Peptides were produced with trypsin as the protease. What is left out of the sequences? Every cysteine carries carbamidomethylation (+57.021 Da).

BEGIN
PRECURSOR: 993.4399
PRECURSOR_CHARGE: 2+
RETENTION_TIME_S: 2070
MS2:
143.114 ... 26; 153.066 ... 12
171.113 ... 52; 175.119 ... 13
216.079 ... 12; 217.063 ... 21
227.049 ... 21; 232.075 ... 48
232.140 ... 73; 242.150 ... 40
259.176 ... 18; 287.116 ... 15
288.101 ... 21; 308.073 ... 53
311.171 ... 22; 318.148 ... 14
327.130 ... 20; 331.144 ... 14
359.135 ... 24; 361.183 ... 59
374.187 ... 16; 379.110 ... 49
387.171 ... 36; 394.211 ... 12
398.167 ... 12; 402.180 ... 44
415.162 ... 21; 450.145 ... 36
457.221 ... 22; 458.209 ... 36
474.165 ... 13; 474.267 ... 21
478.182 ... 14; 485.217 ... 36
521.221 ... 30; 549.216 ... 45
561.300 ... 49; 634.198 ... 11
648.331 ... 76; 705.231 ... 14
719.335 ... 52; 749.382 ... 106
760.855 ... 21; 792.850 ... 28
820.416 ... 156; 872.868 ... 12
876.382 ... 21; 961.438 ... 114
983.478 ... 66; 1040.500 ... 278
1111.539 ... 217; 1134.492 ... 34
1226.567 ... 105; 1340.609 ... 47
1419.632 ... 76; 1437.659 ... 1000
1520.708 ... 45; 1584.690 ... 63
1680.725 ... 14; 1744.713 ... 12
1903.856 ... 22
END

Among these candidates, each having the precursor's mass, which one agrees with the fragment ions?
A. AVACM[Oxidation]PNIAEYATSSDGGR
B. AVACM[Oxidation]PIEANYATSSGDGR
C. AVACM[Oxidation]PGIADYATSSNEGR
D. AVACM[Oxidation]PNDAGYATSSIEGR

D, sequence AVACM[Oxidation]PNDAGYATSSIEGR. Matched b and y ion counts: 14 for A, 13 for B, 14 for C and 23 for D.

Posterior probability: 99%
Peak annotations: {"b2": 171.113, "y1": 175.119, "int. AC": 232.075, "y2": 232.140, "b3": 242.150, "int. CM[Oxidation]": 308.073, "int. PND": 327.130, "int. VAC": 331.144, "int. M[Oxidation]PN": 359.135, "y3": 361.183, "a4": 374.187, "int. ACM[Oxidation]": 379.110, "int. PNDA": 398.167, "b4": 402.180, "int. M[Oxidation]PND": 474.165, "y4": 474.267, "int. VACM[Oxidation]": 478.182, "b5-CH4SO": 485.217, "a5": 521.221, "b5": 549.216, "y5": 561.300, "y6": 648.331, "y14^2": 719.335, "y7": 749.382, "y15-CH4SO^2": 760.855, "y15^2": 792.850, "y8": 820.416, "y16^2": 872.868, "parent-CH4SO^2": 961.438, "y9": 983.478, "y10": 1040.500, "y11": 1111.539, "y12": 1226.567, "y13": 1340.609, "y14": 1437.659, "y15": 1584.690, "y16-CH4SO": 1680.725, "y16": 1744.713}